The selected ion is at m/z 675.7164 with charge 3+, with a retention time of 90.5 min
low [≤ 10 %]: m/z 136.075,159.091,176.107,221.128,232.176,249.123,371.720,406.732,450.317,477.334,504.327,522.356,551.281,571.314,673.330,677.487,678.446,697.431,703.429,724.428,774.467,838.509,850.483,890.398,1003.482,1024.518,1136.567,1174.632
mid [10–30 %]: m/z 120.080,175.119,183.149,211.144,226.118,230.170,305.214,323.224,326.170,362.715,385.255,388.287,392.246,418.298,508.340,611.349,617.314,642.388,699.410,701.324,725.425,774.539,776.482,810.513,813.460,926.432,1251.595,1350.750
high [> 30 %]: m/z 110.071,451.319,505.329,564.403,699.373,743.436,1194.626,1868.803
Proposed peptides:
* FTISDHPQPIDPLLK[TMTpro] (99%)
Mods: a TMTpro tag on K15
Chemical formula: C88[13C]7H150N20[15N]2O26
Monoisotopic mass: 2024.1267 Da
Explained intensity: 34%
Bond coverage: 8 of 14
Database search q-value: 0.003
Protein match: Cullin-associated NEDD8-dissociated protein 1 (Cand1, Q6ZQ38)
Protein positions: 991-1005
Taxon: Mus musculus
Neutral mass: 2024.127 Da
Fragment matches:
451.319	y1
564.403	y2
110.071	immonium H
120.080	immonium F
305.214	whole tag
1251.595	b11
926.432	b8
774.539	y4
326.170	int. PID
701.324	b6
673.330	a6
677.487	y3
221.128	a2
551.281	int. PQPID
249.123	b2
1136.567	b10

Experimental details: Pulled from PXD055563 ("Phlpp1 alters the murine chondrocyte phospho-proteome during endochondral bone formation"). Sample organism: Mus musculus. The sample: material: chondrocytes; extract: total protein (unenriched); fraction: 01. The proteins had been digested by trypsin. The peptides were measured on Orbitrap Fusion Lumos.